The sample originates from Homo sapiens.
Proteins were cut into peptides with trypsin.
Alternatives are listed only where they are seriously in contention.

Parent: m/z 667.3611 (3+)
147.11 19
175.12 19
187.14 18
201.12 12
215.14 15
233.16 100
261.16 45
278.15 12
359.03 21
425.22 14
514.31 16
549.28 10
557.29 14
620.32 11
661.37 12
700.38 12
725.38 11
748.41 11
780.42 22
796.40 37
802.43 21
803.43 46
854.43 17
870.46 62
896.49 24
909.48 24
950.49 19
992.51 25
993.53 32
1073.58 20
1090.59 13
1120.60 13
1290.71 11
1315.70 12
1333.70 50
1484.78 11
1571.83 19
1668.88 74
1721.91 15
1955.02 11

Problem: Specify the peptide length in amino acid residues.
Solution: A total of 18 residues.

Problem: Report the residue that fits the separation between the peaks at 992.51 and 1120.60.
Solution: The spacing comes out at 128.09. That corresponds to lysine (K), residue mass 128.09.

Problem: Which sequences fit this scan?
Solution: FIAPSGHGLKPLDIEFMK
Est. probability: 99%

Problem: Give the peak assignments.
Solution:
147.11 y1
278.15 y2
425.22 y3
992.51 y8
1120.60 y9
1290.71 y11
1484.78 y13
1571.83 y14
1668.88 y15
870.46 y16++
261.16 b2
1721.91 y16-H2O
233.16 a2
549.28 PSGHGL internal

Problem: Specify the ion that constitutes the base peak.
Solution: The ion observed at m/z 233.16 is a2. It represents the first 2 residues (FI), charge 1+, minus CO.

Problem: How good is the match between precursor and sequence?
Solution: The error is +0.7 ppm, given a calculated m/z of 667.3606.

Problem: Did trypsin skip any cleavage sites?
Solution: Zero missed sites.

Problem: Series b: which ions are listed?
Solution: b2.